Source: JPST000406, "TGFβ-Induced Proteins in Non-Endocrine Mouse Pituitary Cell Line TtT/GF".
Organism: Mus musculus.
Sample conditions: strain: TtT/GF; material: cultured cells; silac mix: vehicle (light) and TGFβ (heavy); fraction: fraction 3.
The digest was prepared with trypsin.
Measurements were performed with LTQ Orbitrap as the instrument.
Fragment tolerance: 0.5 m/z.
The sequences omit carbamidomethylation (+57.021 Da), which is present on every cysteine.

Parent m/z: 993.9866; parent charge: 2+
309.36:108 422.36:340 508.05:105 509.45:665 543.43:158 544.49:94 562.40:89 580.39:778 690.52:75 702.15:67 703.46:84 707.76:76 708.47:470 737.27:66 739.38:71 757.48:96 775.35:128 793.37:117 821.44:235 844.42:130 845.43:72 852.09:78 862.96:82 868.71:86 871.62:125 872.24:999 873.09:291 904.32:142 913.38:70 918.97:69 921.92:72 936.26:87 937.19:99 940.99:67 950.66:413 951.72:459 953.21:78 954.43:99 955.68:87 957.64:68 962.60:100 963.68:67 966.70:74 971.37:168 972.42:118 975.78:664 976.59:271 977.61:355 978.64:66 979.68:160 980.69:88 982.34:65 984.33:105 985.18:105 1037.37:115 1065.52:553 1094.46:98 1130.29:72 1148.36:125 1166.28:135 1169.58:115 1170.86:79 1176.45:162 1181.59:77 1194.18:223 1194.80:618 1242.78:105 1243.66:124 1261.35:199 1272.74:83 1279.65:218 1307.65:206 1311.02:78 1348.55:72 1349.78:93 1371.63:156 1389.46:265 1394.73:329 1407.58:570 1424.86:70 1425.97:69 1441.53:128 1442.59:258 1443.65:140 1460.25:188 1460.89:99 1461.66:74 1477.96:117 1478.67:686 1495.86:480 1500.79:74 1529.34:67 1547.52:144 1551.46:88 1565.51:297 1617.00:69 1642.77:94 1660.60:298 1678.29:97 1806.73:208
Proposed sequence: SSMSVTSLEDELQASIQR[Label:13C(6)]
Reliability: confident, 99%
Matched intensity: 42% | Bond coverage: 13 of 17 | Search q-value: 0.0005 | From protein: Sideroflexin-1 (Sfxn1, Q99JR1) | Taxon: Mus musculus | Order not shown by the fragments: S1-V5
Fragment annotation: 309.36 is y2+; 422.36 is y3+; 509.45 is y4+; 562.40 is y5-H2O+; 580.39 is y5+; 690.52 is y6-H2O+; 708.47 is y6+; 739.38 is y13-H2O++; 775.35 is b8-H2O+; 793.37 is b8+; 821.44 is y7+; 904.32 is b9-H2O+; 950.66 is y8+; 1037.37 is b10+; 1065.52 is y9+; 1148.36 is b11-H2O+; 1194.80 is y10+; 1279.65 is b12+; 1307.65 is y11+; 1394.73 is y12+; 1407.58 is b13+; 1478.67 is b14+; 1495.86 is y13+; 1806.73 is b17+